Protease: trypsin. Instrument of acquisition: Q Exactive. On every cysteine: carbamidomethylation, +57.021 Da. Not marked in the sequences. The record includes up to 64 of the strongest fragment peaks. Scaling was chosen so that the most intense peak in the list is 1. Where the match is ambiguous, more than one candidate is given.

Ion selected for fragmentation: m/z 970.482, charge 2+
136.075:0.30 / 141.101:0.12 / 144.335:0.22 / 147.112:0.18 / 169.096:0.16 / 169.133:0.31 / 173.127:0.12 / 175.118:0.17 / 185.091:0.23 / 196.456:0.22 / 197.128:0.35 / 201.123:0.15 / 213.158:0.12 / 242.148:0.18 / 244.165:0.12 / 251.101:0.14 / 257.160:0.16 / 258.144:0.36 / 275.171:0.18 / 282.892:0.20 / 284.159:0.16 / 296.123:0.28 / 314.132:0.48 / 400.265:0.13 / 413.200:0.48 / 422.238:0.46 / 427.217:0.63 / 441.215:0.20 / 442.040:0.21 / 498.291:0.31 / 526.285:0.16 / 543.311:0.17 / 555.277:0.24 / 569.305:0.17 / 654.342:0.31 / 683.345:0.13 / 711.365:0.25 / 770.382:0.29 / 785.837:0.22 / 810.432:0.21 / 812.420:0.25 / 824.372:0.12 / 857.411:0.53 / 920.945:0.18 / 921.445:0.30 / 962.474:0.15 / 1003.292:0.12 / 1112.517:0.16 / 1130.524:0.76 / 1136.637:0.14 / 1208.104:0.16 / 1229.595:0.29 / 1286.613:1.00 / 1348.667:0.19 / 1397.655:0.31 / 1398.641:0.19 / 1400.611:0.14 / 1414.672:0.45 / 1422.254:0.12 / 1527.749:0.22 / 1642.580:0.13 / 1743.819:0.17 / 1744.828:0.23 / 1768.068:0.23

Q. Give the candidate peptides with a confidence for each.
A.
  VPSELQGVCLSSNFFQK | very high, 99%

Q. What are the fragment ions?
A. 147.112 [y1] | 169.133 [a2] | 173.127 [internal-LS-28] | 185.091 [internal-PS] | 197.128 [b2] | 201.123 [internal-LS] | 242.148 [internal-LQ] | 257.160 [y2-18] | 258.144 [y2-17] | 275.171 [y2] | 284.159 [b3] | 296.123 [internal-PSE-18] | 314.132 [internal-PSE] | 413.200 [b4] | 422.238 [y3] | 427.217 [internal-PSEL] | 498.291 [a5] | 526.285 [b5] | 555.277 [internal-PSELQ] | 569.305 [y4] | 654.342 [b6] | 683.345 [y5] | 711.365 [b7] | 770.382 [y6] | 810.432 [b8] | 857.411 [y7] | 920.945 [y16^2] | 921.445 [y16^2 isotope] | 1112.517 [y9-18] | 1130.524 [y9] | 1229.595 [y10] | 1286.613 [y11] | 1397.655 [y12-17] | 1414.672 [y12] | 1527.749 [y13] | 1743.819 [y15] | 1744.828 [y15 isotope]

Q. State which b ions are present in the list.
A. b2, b3, b4, b5, b6, b7 and b8.

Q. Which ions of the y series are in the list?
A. y1, y2, y3, y4, y5, y6, y7, y9, y10, y11, y12, y13, y15 and y16.